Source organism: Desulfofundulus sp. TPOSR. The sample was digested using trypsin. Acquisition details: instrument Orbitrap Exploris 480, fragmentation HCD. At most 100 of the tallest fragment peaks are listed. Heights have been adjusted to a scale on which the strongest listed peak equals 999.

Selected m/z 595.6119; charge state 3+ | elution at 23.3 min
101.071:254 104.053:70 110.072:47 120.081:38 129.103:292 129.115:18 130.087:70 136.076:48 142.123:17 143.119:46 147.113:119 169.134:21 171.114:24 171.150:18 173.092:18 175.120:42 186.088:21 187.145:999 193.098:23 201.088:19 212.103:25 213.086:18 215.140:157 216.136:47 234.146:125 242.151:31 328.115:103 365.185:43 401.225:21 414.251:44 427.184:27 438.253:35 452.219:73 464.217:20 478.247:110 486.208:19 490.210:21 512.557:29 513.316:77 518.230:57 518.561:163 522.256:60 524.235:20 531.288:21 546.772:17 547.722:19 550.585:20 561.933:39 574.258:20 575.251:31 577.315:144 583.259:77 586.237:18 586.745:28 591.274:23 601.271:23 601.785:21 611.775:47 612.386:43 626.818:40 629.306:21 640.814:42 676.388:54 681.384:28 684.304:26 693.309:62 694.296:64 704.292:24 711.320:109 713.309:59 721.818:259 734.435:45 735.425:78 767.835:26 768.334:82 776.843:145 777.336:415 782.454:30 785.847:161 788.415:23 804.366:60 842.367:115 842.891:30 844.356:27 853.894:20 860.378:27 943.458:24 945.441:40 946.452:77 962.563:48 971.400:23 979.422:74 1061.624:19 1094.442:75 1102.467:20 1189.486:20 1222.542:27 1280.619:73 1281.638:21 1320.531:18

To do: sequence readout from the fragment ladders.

The precursor m/z of 595.6119 at charge 3+ translates to a neutral mass of 1783.814 Da.

y ladder as read from the C-terminus, with water plus a proton (19.018) as the base:
y1 147.113: +128.095 = K
y2 234.146: +87.033 = S
y3 365.185: +131.039 = M
y4 452.219: +87.034 = S
y5 583.259: +131.040 = M
y6 711.320: +128.061 = Q
y7 842.367: +131.047 = M
y8 979.422: +137.055 = H
y9 1094.442: +115.020 = D
y10 1222.542: +128.100 = K
Step from the last y ion to MH+: 562.28 = unidentified residues

b ions read from the N-terminal end; the starting point is a proton (1.007):
b2 215.140: +214.133 = a gap that could be L/I + T
b(n) 943.458: +728.318 = unidentified residues

The complement of y 1222.542 lies 348.15 from b 215.140: unidentified residues

Putting the steps together: <214.133><348.15>KDHMQMSMSK. This is not a full sequence.

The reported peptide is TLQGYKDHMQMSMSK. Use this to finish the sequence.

214.133 Da is TL, whose residues add up to 214.132.
348.15 Da is QGY, whose residues add up to 348.143.
Total: 1783.806 Da calculated, 1783.814 Da from the precursor.

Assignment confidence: 99%
Identified fragments: 147.11 (y1); 234.15 (y2); 365.19 (y3); 452.22 (y4); 583.26 (y5); 711.32 (y6); 842.37 (y7); 979.42 (y8); 490.21 (y8++); 1094.44 (y9); 547.72 (y9++); 1222.54 (y10); 611.78 (y10++); 693.31 (y11++); 721.82 (y12++); 785.85 (y13++); 524.24 (y13+++); 215.14 (b2); 943.46 (b8); 601.79 (b10++); 129.10 (y1-H2O); 130.09 (y1-NH3); 216.14 (y2-H2O); 694.30 (y6-NH3); 684.30 (y11-H2O++); 713.31 (y12-NH3++); 776.84 (y13-H2O++); 777.34 (y13-NH3++); 767.84 (b13-NH3++); 187.15 (a2); 186.09 (internal-QG); 242.15 (internal-LQ); 464.22 (internal-GYKD); 101.07 (imm(Q)); 104.05 (imm(M)); 110.07 (imm(H)); 136.08 (imm(Y))